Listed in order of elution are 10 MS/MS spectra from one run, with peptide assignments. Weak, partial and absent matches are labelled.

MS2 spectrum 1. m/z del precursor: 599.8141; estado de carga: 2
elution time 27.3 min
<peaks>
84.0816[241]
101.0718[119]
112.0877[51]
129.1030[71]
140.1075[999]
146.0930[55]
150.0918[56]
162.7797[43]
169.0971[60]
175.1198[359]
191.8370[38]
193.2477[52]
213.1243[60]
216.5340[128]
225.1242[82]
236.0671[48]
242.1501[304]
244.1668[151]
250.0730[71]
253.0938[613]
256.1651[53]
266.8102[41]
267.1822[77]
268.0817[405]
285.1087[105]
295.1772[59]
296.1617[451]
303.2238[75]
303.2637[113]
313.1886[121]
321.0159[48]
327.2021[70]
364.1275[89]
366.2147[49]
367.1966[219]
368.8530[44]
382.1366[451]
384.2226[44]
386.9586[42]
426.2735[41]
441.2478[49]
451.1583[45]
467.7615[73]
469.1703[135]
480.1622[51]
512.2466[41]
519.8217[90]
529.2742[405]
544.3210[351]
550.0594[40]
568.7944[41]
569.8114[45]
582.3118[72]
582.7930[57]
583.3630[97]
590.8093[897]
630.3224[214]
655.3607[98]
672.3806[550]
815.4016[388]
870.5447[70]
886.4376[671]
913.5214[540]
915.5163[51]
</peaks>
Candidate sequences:
- QK[Propionyl]AGQTPQER | probable, 90%
Monoisotopic mass: 1197.6102 Da; Error: +2.9 ppm; Share of listed intensity explained: 37%; Backbone bonds with an ion: 6 of 9; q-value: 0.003; Protein's organism: Homo sapiens; Order not fixed by the main ion series: Q1-K2, P7-E9
Ion assignments:
mz,ion
590.8093,parent-H2O 2+
886.4376,y8
296.1617,b2-NH3
529.2742,y4
815.4016,y7
175.1198,y1
367.1966,b3-NH3
630.3224,y5
313.1886,b2
101.0718,a1
295.1772,b2-H2O
112.0877,imm. R-NH3
441.2478,b4
366.2147,b3-H2O
384.2226,b3
512.2466,y4-NH3

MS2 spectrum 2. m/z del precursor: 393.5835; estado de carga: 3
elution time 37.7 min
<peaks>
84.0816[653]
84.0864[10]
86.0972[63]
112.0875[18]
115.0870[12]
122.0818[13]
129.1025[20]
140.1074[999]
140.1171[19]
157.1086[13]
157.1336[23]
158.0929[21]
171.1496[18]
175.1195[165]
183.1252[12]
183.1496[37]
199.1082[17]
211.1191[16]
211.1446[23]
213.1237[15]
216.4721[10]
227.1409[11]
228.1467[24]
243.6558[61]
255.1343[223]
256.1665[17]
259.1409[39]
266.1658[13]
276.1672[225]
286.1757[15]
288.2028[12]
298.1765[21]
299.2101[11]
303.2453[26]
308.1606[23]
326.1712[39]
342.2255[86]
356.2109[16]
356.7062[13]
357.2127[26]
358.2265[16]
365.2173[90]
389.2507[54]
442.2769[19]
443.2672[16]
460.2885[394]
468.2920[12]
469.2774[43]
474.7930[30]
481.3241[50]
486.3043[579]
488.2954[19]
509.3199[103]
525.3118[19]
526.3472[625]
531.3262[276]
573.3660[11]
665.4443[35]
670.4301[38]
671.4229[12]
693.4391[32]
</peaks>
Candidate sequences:
- RAPK[Propionyl]K[Propionyl]PLTR | probable, 90%
Monoisotopic mass: 1177.7295 Da; Error: -0.7 ppm; Share of listed intensity explained: 29%; Backbone bonds with an ion: 6 of 8; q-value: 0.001; Protein's organism: Homo sapiens; Order not fixed by the main ion series: R1-A2, P3-K4
Ion assignments:
mz,ion
486.3043,y4
276.1672,y2
175.1195,y1
509.3199,b4
86.0972,imm. L/I
243.6558,y4 2+
389.2507,y3
481.3241,a4
469.2774,y4-NH3
259.1409,y2-NH3
670.4301,y5
665.4443,a5
693.4391,b5
228.1467,b2
158.0929,y1-NH3
112.0875,imm. R-NH3
211.1191,b2-NH3
157.1086,y1-H2O
468.2920,y4-H2O

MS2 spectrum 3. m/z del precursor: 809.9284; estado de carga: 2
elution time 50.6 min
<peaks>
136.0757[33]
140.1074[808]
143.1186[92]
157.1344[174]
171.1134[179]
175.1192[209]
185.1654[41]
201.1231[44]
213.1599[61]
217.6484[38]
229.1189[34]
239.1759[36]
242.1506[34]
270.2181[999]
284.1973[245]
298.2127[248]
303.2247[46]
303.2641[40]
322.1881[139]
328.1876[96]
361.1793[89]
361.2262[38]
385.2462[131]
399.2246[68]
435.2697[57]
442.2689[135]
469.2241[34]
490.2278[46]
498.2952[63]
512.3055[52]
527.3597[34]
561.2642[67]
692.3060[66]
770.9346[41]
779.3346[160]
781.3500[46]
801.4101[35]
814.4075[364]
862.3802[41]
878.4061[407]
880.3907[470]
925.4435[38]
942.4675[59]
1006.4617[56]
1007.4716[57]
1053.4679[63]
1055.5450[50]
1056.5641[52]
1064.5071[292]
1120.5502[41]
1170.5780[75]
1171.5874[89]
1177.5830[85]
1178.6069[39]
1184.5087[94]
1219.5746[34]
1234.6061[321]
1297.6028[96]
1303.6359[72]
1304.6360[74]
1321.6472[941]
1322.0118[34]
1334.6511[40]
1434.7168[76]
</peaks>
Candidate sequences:
- K[Propionyl]ISGLK[Propionyl]TSMAEGER | probable, 90%
Monoisotopic mass: 1617.8396 Da; Error: +1.6 ppm; Share of listed intensity explained: 57%; Backbone bonds with an ion: 12 of 13; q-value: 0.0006; Protein's organism: Homo sapiens; Order not fixed by the main ion series: G12-E13
Ion assignments:
mz,ion
270.2181,a2
1321.6472,y12
880.3907,y8
1234.6061,y11
1064.5071,y9
298.2127,b2
175.1192,y1
171.1134,int GL
157.1344,a1
779.3346,y7
442.2689,b4
385.2462,b3
143.1186,int GL-CO
361.1793,y3
1177.5830,y10
1434.7168,y13
1304.6360,y12-H2O isotope
1303.6359,y12-H2O
561.2642,y5
692.3060,y6
490.2278,y4
201.1231,int IS
862.3802,y8-H2O
801.4101,parent-NH3 2+

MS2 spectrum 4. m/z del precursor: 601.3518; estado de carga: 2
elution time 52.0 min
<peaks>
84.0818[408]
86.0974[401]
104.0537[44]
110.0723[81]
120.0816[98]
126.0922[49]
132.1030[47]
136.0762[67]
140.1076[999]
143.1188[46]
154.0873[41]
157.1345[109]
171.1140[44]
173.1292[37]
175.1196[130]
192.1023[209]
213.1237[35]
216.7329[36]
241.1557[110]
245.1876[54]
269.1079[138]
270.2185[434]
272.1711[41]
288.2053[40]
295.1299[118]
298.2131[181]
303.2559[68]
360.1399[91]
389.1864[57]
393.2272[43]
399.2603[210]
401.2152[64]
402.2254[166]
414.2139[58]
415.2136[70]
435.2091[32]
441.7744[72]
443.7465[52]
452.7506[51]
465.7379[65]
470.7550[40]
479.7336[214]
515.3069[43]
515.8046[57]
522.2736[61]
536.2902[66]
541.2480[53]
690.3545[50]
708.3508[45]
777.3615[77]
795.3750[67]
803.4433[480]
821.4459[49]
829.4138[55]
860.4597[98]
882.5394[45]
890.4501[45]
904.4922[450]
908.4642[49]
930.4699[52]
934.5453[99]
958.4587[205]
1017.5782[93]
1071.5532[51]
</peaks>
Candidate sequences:
- K[Propionyl]LTPK[Propionyl]EAFR | probable, 90%
Monoisotopic mass: 1200.6867 Da; Error: +2.0 ppm; Share of listed intensity explained: 39%; Backbone bonds with an ion: 6 of 8; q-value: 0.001; Protein's organism: Homo sapiens; Order not fixed by the main ion series: P4-K5, A7-F8
Ion assignments:
mz,ion
803.4433,y6
904.4922,y7
270.2185,a2
86.0974,imm. L/I
399.2603,b3
298.2131,b2
402.2254,y6 2+
175.1196,y1
157.1345,a1
120.0816,imm. F
1017.5782,y8
522.2736,y4
443.7465,y7-H2O 2+
452.7506,y7 2+
393.2272,y3

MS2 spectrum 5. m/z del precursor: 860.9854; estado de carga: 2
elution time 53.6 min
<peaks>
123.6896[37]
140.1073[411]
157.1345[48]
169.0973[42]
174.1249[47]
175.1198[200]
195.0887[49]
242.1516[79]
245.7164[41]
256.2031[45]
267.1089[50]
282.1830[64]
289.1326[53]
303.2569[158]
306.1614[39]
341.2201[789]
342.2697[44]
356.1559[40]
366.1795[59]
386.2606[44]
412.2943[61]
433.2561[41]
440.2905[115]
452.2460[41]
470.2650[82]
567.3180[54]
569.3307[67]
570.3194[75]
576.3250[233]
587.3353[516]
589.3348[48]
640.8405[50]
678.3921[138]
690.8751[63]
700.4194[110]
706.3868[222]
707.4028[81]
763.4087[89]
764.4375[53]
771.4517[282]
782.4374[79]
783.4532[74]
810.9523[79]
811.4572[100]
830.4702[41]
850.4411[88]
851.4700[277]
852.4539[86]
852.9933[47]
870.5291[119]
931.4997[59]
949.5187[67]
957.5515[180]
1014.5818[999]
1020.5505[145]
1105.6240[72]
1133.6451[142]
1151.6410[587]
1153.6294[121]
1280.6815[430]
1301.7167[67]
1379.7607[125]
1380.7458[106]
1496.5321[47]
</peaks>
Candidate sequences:
- VGK[Propionyl]VEHGSVALPAIMR via the M+1 peak | probable, 90%
Monoisotopic mass: 1718.9502 Da; Share of listed intensity explained: 78%; Backbone bonds with an ion: 14 of 15; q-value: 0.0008; Protein's organism: Homo sapiens; Order not fixed by the main ion series: P12-A13
Ion assignments:
mz,ion
1014.5818,y10
341.2201,b3
1151.6410,y11
587.3353,y5
1280.6815,y12
771.4517,y7
851.4700,parent-H2O 2+
576.3250,y11 2+
706.3868,b6
175.1198,y1
957.5515,y9
1020.5505,b10
1133.6451,b11
678.3921,a6
1379.7607,y13
870.5291,y8
440.2905,b4
700.4194,y6
811.4572,y15 2+ isotope
763.4087,b7
850.4411,b8
470.2650,int GK[Propionyl]VE
782.4374,y14 2+
810.9523,y15 2+
242.1516,int GK[Propionyl]
949.5187,b9
1301.7167,b13
569.3307,b5
282.1830,int ALP
412.2943,a4
931.4997,b9-H2O
366.1795,int VEH
567.3180,b11 2+
289.1326,y2-NH3
267.1089,int EH
640.8405,y12 2+
195.0887,int HG
169.0973,int PA
306.1614,y2

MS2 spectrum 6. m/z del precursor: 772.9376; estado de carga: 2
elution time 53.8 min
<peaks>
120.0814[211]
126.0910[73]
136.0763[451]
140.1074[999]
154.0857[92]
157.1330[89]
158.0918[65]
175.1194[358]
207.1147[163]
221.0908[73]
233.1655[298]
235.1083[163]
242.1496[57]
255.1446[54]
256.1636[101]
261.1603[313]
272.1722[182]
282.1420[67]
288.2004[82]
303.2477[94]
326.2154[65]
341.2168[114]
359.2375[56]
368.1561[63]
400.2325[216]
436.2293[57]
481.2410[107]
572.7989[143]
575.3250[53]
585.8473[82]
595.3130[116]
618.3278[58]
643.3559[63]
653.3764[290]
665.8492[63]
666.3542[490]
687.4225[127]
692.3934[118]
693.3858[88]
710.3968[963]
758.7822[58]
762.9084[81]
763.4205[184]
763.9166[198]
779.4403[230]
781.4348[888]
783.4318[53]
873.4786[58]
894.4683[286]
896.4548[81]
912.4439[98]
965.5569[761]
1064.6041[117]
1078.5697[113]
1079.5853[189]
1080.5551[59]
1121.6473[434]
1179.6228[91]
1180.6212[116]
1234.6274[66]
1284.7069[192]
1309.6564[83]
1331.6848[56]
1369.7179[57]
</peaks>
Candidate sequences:
- LFYGVK[Propionyl]AGPGVGAPR | probable, 90%
Monoisotopic mass: 1543.8511 Da; Error: +6.2 ppm; Share of listed intensity explained: 50%; Backbone bonds with an ion: 10 of 14; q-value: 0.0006; Protein's organism: Homo sapiens; Order not fixed by the main ion series: L1-F2, P9-V11, G12-A13
Ion assignments:
mz,ion
710.3968,y8
781.4348,y9
965.5569,y10
136.0763,imm. Y
1121.6473,y12
175.1194,y1
261.1603,b2
233.1655,a2
653.3764,y7
400.2325,y4
120.0814,imm. F
1284.7069,y13
272.1722,y2
341.2168,int GVK[Propionyl]
481.2410,b4
221.0908,int YG
158.0918,y1-NH3
255.1446,y2-NH3

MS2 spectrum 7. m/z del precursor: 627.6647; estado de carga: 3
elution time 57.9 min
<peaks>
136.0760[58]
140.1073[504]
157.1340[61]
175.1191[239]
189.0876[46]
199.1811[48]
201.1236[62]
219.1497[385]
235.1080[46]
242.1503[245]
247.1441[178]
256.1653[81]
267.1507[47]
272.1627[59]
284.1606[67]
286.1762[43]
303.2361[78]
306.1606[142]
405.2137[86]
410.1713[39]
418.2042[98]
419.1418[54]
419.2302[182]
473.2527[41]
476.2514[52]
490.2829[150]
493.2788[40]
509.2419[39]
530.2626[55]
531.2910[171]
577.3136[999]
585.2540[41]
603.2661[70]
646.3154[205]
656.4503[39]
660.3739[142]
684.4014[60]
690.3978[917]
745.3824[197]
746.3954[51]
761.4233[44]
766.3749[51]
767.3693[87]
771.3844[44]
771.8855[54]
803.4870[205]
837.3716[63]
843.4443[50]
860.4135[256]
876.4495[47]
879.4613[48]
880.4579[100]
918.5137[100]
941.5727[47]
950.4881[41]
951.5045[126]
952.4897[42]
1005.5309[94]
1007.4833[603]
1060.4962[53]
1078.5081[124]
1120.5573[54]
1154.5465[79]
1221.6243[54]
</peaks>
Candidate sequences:
- IQYAK[Propionyl]TDSDIISK[Propionyl]MR | probable, 90%
Monoisotopic mass: 1879.9713 Da; Error: +0.5 ppm; Share of listed intensity explained: 50%; Backbone bonds with an ion: 13 of 14; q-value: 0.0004; Protein's organism: Homo sapiens; Order not fixed by the main ion series: I1-Q2
Ion assignments:
mz,ion
577.3136,y4
690.3978,y5
242.1503,b2
175.1191,y1
803.4870,y6
419.2302,int YAK[Propionyl]
490.2829,y3
306.1606,y2
660.3739,b5
1078.5081,b9
918.5137,y7
405.2137,b3
256.1653,int AK[Propionyl]
201.1236,int IS
272.1627,int SK[Propionyl]
136.0760,imm. Y
1221.6243,y10
419.1418,int TDSD
1120.5573,y9
1060.4962,b9-H2O
476.2514,b4
876.4495,b7
235.1080,int YA
761.4233,b6
286.1762,int K[Propionyl]T
473.2527,y3-NH3

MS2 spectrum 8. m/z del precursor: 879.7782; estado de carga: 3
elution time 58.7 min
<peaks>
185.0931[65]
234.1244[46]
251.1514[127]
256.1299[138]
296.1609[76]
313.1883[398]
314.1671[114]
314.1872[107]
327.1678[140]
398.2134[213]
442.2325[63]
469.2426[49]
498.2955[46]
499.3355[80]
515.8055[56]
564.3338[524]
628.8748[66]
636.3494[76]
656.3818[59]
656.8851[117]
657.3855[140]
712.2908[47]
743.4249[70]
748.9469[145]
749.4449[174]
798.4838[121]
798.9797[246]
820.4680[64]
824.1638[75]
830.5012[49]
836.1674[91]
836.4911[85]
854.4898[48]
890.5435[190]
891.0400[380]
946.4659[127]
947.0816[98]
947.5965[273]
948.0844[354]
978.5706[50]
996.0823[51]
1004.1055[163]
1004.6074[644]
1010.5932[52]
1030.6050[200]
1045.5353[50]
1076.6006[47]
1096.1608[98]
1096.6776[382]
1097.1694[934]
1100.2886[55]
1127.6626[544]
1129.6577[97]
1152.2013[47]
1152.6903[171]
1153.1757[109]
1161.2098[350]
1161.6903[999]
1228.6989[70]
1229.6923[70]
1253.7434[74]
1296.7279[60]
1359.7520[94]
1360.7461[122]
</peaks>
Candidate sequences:
- GNIDNNTPYANSFTPPIK[Propionyl]AQYVR via the M+1 peak | outside chance, 35%
Ion assignments:
mz,ion
1127.6626,y9
564.3338,y9 2+
1030.6050,y8
636.3494,y5
1229.6923,y10 isotope
1228.6989,y10
820.4680,y6
515.8055,y8 2+
712.2908,b7-NH3

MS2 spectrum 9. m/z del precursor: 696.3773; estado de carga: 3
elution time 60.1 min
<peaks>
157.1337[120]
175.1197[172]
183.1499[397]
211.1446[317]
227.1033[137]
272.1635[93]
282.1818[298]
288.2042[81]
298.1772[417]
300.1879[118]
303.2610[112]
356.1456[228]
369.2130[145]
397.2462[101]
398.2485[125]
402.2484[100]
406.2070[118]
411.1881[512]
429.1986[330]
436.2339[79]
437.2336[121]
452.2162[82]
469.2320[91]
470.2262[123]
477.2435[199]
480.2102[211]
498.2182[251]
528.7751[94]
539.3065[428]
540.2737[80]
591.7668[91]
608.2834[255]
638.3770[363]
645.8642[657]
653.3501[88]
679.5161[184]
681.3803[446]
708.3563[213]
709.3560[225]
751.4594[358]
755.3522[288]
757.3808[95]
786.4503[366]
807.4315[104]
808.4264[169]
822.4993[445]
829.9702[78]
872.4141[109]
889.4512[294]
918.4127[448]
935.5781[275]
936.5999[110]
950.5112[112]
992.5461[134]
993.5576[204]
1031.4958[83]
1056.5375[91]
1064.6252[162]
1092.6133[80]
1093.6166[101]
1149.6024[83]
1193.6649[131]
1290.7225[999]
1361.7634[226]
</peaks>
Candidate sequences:
- EDK[Propionyl]SPIAPEELALVHNLR | probable, 90%
Monoisotopic mass: 2086.1059 Da; Error: +2.0 ppm; Share of listed intensity explained: 64%; Backbone bonds with an ion: 14 of 17; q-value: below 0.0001; Protein's organism: Homo sapiens; Order not fixed by the main ion series: E1-K3, P5-I6
Ion assignments:
mz,ion
1290.7225,y11
645.8642,y11 2+
411.1881,b3-H2O
681.3803,y12 2+
822.4993,y7
539.3065,y4
298.1772,int SPI
183.1499,int PI-CO
786.4503,y14 2+
638.3770,y5
751.4594,y6
429.1986,b3
211.1446,int PI
282.1818,int PIA
935.5781,y8
498.2182,b4-H2O
356.1456,int PEE
1361.7634,y12
708.3563,b6-H2O
175.1197,y1
1064.6252,y9
369.2130,int K[Propionyl]SP
227.1033,int PE
1193.6649,y10
402.2484,y3
272.1635,int K[Propionyl]S
469.2320,int PEEL
653.3501,int PEELAL
288.2042,y2
829.9702,y15 2+

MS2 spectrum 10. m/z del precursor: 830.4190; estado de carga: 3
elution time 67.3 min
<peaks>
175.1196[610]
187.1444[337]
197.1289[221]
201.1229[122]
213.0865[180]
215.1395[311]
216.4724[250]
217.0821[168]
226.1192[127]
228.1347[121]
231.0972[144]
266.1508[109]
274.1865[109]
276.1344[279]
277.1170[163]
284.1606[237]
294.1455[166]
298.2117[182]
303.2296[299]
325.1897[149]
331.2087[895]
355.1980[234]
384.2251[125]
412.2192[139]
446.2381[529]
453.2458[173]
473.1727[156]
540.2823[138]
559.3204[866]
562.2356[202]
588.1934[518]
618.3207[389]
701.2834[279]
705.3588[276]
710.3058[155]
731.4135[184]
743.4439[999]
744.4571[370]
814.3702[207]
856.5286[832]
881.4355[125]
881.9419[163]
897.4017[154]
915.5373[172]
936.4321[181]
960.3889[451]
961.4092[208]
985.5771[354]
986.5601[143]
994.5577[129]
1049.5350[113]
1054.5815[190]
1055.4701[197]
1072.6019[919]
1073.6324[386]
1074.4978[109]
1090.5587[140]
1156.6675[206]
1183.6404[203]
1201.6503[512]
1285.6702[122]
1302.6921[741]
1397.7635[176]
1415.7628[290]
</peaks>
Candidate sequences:
- ITSAPDMEDILTESEIK[Propionyl]LDGVR via the M+1 peak | probable, 90%
Monoisotopic mass: 2487.2414 Da; Share of listed intensity explained: 63%; Backbone bonds with an ion: 14 of 21; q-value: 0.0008; Protein's organism: Homo sapiens; Order not fixed by the main ion series: I1-T2, S3-D9
Ion assignments:
mz,ion
743.4439,y6
1072.6019,y9
331.2087,y3
559.3204,y5
856.5286,y7
1302.6921,y11
175.1196,y1
446.2381,y4
1201.6503,y10
960.3889,b9
985.5771,y8
187.1444,a2
215.1395,b2
1415.7628,y12
701.2834,int PDMEDI
284.1606,b3-H2O
355.1980,b4-H2O
197.1289,b2-H2O
1183.6404,y10-H2O
1055.4701,b10-H2O
1054.5815,y9-H2O
298.2117,int IK[Propionyl]
213.0865,int PD
1397.7635,y12-H2O
217.0821,int ES
473.1727,int PDME
231.0972,int TE
1285.6702,y11-NH3
1049.5350,y18-H2O 2+
274.1865,y2

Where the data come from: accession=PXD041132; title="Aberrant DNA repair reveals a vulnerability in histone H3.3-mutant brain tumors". Sample from Homo sapiens. The sample: strain: U2OS; material: cells (histone gel bands from total extract). Proteins were proteolysed with trypsin. How were the spectra acquired? On Q Exactive HF, using HCD.